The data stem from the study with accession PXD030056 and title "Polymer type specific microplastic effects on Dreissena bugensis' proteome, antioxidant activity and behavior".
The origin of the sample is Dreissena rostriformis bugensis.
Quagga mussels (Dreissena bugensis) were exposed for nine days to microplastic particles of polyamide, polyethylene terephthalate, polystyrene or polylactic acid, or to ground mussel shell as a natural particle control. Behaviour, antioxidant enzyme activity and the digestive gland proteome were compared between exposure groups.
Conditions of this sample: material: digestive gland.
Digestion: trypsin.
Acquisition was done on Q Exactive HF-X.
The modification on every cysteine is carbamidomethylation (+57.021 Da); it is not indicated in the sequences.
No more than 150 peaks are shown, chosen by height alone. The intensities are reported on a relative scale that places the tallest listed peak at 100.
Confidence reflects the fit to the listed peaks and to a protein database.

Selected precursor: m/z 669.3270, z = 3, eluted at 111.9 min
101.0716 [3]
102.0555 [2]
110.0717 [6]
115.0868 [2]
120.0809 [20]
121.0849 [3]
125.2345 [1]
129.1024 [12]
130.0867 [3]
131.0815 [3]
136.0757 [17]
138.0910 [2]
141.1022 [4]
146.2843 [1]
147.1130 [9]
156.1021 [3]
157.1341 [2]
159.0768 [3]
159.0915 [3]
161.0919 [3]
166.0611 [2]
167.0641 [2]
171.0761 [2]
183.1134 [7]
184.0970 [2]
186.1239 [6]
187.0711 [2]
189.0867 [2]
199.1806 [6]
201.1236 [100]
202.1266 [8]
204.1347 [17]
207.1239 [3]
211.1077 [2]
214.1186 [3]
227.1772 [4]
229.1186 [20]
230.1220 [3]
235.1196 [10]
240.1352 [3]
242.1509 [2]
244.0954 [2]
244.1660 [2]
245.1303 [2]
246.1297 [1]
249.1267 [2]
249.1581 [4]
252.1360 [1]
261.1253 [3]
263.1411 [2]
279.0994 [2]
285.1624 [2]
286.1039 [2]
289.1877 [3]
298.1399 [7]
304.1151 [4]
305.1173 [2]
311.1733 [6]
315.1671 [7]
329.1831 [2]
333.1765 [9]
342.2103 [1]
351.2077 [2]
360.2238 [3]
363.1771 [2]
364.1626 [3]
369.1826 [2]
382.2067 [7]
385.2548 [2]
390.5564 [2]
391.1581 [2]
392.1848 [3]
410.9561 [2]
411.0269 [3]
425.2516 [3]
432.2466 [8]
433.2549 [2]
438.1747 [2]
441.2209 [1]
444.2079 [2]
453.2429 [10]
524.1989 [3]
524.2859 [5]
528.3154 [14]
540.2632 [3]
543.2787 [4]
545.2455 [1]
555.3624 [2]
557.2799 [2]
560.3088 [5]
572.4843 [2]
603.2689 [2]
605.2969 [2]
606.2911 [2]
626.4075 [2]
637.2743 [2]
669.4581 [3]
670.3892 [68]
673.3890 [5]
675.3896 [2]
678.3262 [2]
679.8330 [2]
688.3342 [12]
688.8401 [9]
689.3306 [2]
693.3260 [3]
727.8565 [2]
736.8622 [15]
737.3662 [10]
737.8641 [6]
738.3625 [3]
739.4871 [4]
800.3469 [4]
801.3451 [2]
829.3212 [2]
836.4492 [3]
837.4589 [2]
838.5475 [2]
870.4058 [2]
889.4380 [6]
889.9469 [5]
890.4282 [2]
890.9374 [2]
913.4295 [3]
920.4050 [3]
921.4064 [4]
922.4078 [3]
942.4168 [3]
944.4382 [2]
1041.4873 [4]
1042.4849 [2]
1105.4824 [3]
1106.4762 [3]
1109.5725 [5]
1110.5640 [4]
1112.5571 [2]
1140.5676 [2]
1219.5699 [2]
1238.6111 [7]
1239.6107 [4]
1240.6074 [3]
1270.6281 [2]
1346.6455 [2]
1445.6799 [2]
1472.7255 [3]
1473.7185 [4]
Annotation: y1 at 147.1130; y2 at 204.1347; y3 at 333.1765; y4 at 432.2466; y5 at 560.3088; y6 at 673.3890; y7 at 836.4492; y9 at 1109.5725; y10 at 1238.6111; y11++ at 688.3342; y12 at 1472.7255; y12++ at 736.8622; y15++ at 889.4380; b2 at 229.1186; y1-H2O at 129.1024; y1-NH3 at 130.0867; y2-H2O at 186.1239; y3-H2O at 315.1671; y5-NH3 at 543.2787; y11-NH3++ at 679.8330; y12-H2O++ at 727.8565; b2-H2O at 211.1077; b3-H2O at 298.1399; b4-H2O at 369.1826; a2 at 201.1236; int SA-CO at 131.0815; int SA at 159.0768; int EG at 187.0711; int PH-CO at 207.1239; int PH at 235.1196; int LQ at 242.1509; int FP at 245.1303; int PHE at 364.1626; int PHECL at 637.2743; Imm-Q at 101.0716; Imm-E at 102.0555; Imm-H at 110.0717; Imm-F at 120.0809; Imm-Y at 136.0757; Imm-F M+1 at 121.0849; a2 M+1 at 202.1266; b2 M+1 at 230.1220; y11++ M+1 at 688.8401; y12++ M+1 at 737.3662; y12++ M+2 at 737.8641; y12++ M+3 at 738.3625; y7 M+1 at 837.4589; y15++ M+1 at 889.9469; y10 M+1 at 1239.6107; y10 M+2 at 1240.6074; y12 M+1 at 1473.7185
Leading candidate: DLSAFPHECLYLQVEGK
Estimated probability: 99%
Modified residues: only the fixed ones
Mass error: -1.2 ppm
Explained intensity: 56%
Source protein: Methylosome subunit pICln (DPMN_136187, A0A9D4G2A2)
Location: 76-92
Precursor neutral mass: 2004.959 Da
Order not shown by the fragments: D1-L2, S3-F5, C9-L10